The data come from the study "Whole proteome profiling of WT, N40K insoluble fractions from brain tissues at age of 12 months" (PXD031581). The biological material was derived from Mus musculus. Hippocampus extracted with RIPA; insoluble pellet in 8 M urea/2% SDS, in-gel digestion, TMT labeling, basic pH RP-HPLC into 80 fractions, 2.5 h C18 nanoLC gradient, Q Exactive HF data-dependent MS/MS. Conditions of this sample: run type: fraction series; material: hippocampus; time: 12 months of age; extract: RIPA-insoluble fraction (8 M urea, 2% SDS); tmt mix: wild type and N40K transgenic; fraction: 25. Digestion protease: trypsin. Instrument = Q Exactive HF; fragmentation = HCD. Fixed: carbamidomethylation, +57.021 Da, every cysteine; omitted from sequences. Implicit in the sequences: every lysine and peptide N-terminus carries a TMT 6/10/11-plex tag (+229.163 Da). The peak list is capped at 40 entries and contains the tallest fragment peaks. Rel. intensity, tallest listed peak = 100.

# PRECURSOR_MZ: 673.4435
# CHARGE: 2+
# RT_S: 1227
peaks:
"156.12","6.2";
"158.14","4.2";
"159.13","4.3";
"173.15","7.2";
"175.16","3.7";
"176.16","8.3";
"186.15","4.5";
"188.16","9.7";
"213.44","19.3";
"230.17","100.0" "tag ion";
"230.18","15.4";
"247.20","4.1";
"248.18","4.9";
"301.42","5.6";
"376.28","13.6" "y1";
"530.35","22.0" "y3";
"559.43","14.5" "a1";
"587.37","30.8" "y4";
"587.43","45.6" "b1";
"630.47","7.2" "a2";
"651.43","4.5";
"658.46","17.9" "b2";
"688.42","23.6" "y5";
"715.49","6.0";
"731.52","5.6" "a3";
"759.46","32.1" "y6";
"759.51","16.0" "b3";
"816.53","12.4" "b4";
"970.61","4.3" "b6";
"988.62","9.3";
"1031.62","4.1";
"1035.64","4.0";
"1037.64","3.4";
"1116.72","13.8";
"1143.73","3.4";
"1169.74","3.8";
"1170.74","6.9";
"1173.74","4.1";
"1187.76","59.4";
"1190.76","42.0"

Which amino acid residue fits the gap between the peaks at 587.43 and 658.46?
The gap equals 71.03 and corresponds to alanine (A), which has a residue mass of 71.04.

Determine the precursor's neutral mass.
From (m/z − 1.00728) × 2 we get 1344.872 Da.

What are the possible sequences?
KATGPGK
Estimated probability: 99%

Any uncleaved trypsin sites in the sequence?
Missed after K1; count 1.